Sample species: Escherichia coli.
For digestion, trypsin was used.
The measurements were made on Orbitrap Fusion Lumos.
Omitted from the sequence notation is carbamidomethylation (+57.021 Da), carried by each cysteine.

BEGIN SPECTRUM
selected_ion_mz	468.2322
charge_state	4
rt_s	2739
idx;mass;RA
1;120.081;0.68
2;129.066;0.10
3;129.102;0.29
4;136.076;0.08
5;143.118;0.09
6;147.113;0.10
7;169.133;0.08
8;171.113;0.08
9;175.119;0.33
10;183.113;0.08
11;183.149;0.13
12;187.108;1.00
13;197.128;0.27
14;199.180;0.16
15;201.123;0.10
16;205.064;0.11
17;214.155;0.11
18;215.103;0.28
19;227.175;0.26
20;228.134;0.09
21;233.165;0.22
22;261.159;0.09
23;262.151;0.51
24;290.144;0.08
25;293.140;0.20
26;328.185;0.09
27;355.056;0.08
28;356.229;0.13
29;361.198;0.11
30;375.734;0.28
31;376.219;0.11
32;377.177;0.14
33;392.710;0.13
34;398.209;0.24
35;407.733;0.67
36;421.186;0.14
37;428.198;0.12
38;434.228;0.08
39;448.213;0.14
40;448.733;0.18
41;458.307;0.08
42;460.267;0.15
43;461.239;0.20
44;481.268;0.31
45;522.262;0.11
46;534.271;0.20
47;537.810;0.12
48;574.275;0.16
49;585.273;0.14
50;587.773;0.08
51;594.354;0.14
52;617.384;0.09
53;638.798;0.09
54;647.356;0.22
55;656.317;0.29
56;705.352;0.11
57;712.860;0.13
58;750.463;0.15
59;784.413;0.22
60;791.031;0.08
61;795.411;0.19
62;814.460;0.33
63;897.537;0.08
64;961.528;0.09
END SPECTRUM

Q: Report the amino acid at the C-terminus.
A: R (arginine).

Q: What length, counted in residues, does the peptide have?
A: 15 residues.

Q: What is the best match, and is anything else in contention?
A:
  QIGM[Oxidation]IFQDHHLLMDR (high, 99%)

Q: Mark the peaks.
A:
120.081 immonium F
175.119 y1
656.317 y10++
647.356 y5
784.413 y6
461.239 y7++
534.271 y4
574.275 y9-NH3++
421.186 y3
392.710 y6++
712.860 y11++
428.198 b4-H2O
214.155 a2
290.144 y2

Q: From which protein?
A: Cell division ATP-binding protein FtsE (ftsE, P0A9R9), residues 80 to 94.

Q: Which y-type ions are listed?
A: y1, y2, y3, y4, y5, y6, y7, y10 and y11.

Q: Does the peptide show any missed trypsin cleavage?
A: No missed cleavages.

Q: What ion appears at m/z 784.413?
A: m/z 784.413, ion y6, the last 6 residues (HLLMDR), charge 1+.